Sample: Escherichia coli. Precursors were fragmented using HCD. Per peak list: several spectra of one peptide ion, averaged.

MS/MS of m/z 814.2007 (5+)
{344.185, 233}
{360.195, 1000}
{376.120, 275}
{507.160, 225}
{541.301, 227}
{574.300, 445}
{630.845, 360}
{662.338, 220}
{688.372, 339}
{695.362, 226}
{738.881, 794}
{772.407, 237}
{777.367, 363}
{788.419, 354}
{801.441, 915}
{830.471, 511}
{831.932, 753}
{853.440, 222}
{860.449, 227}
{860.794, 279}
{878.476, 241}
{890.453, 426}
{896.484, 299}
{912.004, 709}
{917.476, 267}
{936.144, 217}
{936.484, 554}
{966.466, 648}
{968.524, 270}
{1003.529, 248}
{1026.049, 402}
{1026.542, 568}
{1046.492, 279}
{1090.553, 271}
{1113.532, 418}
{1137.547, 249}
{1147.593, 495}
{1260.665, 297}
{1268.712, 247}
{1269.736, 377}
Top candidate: SPVGSLFYDFFGPN[Deamidated]TMKSDISISVSELGSLLDHSGPHK
Estimated probability: 90%
PTMs: deamidation on N14
Calculated mass: 4065.9670 Da
Matched intensity: 52%
Backbone bonds with an ion: 18 of 37
Source protein: Inducible lysine decarboxylase (cadA, P0A9H3)
Position in protein: 161-198
Protein's organism: Escherichia coli
Order not shown by the fragments: S1-L6, Y8-D9, P13-D19, I20-I22, H33-K38
Peak assignments:
541.301	b6
574.300	y11²⁺
630.845	y12²⁺
662.338	y6
688.372	b7
695.362	y13²⁺
738.881	y14²⁺
777.367	y7
788.419	y15²⁺
831.932	y16²⁺
890.453	y8
917.476	y26³⁺
936.484	y27³⁺
966.466	b9
1003.529	y9
1046.492	b19²⁺
1090.553	y10
1113.532	b10
1137.547	b21-H2O²⁺
1147.593	y11
1260.665	y12